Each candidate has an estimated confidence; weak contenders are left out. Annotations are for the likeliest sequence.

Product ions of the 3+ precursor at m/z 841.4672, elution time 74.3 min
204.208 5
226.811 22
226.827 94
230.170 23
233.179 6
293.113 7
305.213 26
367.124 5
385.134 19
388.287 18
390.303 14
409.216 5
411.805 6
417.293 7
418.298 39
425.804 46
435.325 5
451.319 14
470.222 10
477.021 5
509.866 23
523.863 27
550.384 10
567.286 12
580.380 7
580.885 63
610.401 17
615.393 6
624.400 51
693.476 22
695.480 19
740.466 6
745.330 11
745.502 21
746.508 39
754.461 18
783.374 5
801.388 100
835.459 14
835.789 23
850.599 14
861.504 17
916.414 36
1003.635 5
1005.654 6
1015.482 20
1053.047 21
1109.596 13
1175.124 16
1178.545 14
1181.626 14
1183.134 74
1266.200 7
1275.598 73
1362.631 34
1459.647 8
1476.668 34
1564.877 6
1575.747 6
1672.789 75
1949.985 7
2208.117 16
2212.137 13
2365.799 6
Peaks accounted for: 409.216 y3 +FSR, 567.286 y5 +GT, 801.388 y7 +SF, 916.414 y8 +D, 1015.482 y9 +V, 1178.545 y10 +Y, 1275.598 y11 +P, 1362.631 y12 +S, 1476.668 y13 +N, 1575.747 y14 +V, 1672.789 y15 +P, 1053.047 y16(2+) +K[+304.2071], 418.298 b1 +[+304.2071]-L, 850.599 b2 +K[+304.2071], 425.804 b2(2+), 523.863 b4(2+) +PV, 580.885 b5(2+) +N, 624.400 b6(2+) +S, 754.461 b8(2+) +PY, 861.504 b10(2+) +VD, 783.374 y7-H2O, 1459.647 y13-NH3, 417.293 b2-NH3(2+), 615.393 b6-H2O(2+), 390.303 a1, 835.459 precursor-H2O(3+), 835.789 precursor-NH3(3+), 305.213 tag ion
Sequence: [+304.2071]-LK[+304.2071]PVNSPYVDSFGTFSR
Match confidence: 0.99
Calculated mass: 2521.3826 Da
Error: -1.1 ppm
Bond coverage: 12 of 16
Protein's organism: Bdellovibrio bacteriovorus

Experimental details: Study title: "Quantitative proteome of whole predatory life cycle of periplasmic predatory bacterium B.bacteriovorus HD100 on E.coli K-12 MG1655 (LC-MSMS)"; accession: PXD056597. The analysed material came from Bdellovibrio bacteriovorus HD100. The sample: strain: HD100 and K-12 MG1655; material: cell pellet; genotype: wild type; medium: Ca/HEPES buffer. Cleavage enzyme: trypsin. For these measurements the instrument was Orbitrap Fusion Lumos.